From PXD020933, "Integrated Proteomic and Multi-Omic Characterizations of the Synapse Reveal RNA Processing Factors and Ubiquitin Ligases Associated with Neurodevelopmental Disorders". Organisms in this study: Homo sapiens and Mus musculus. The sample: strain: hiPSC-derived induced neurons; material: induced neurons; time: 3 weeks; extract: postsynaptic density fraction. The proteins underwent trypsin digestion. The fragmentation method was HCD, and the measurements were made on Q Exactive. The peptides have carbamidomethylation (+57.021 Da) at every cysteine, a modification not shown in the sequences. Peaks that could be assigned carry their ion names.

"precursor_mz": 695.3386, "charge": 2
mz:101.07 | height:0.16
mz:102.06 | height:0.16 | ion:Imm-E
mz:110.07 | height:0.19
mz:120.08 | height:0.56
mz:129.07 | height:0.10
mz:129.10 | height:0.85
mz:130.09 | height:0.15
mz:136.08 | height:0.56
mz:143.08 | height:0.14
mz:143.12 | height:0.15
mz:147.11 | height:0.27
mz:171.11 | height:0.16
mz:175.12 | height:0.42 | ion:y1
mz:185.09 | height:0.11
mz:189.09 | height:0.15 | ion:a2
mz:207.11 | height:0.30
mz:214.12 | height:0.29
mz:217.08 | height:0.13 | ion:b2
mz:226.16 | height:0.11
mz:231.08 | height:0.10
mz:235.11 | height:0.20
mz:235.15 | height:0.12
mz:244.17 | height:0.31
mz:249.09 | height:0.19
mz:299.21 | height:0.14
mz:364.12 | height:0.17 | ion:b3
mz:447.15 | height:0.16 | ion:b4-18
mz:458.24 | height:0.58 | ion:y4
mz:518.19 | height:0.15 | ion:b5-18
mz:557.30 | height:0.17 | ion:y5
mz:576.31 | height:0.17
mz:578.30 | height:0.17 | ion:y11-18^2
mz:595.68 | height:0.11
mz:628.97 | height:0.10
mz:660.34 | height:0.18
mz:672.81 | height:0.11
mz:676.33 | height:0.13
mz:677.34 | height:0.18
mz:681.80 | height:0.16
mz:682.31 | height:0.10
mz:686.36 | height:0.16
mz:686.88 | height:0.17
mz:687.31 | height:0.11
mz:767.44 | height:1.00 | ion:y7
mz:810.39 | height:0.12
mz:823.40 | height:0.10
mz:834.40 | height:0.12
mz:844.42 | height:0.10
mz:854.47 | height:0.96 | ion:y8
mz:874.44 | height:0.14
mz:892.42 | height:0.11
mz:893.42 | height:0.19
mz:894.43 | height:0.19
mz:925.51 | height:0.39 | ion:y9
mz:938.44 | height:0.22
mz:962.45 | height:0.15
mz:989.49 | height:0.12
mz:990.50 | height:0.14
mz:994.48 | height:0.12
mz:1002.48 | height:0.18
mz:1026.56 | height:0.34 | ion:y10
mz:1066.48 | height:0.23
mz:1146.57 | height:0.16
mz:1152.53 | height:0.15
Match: SEM(ox)TASPLVGPER
Match probability: 99%
Chemical formula: C57H96N16O22S
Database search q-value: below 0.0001
Species: Homo sapiens
Precursor neutral mass: 1388.663 Da
Stretches of unproven order: S1-E2, P7-L8, G10-E12